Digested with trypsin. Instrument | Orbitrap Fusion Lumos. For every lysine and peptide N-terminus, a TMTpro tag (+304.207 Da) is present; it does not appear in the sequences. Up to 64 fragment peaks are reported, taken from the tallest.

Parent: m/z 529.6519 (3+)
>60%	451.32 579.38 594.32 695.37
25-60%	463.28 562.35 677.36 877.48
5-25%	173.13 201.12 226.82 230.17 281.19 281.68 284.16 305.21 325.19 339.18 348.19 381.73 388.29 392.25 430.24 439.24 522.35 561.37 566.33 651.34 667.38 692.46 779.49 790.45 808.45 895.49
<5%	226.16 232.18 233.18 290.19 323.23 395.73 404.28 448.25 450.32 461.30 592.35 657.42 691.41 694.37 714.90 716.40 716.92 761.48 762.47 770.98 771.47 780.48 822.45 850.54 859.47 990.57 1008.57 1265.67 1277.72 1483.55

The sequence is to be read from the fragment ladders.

With m/z 529.6519 and charge 3+, the precursor has a neutral mass of 1585.934 Da.

Reading from the C-terminal end, the y series starts at water plus a proton (19.018):
y1 451.32: +432.30 = K(+304.21)
y2 579.38: +128.06 = Q
y3 692.46: +113.08 = L/I
y4 779.49: +87.03 = S
From the last y ion up to MH+: 807.45 = an unassigned stretch

b-ion ladder, read starting at the N-terminus, from a single proton (1.007):
b1 392.25: +391.24 = S with the terminal +304.21
b2 463.28: +71.03 = A
b3 594.32: +131.04 = M
b4 695.37: +101.05 = T
b5 808.45: +113.08 = L/I
b6 895.49: +87.04 = S
b7 1008.57: +113.08 = L/I
Delta mass, final b ion to full peptide (MH+ minus water): 560.36 = a gap that could be K(+304.21) + Q

Record: peptide SAMTISLQK, matched; mass 1585.936 Da, calculated. The mass differences alone cannot distinguish L from I.

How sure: very high
Fragment annotation: {"internal IS-CO": 173.13, "internal IS": 201.12, "y1 2+": 226.16, "y2-NH3 2+": 281.68, "y2 2+": 290.19, "whole tag": 305.21, "b1": 392.25, "y1": 451.32, "b2": 463.28, "y2-H2O": 561.37, "y2-NH3": 562.35, "a3": 566.33, "y2": 579.38, "b3": 594.32, "a4": 667.38, "b4-H2O": 677.36, "y3": 692.46, "b4": 695.37, "y4-H2O": 761.48, "y4-NH3": 762.47, "y4": 779.49, "b5-H2O": 790.45, "b5": 808.45, "b6-H2O": 877.48, "b6": 895.49, "b7-H2O": 990.57, "b7": 1008.57}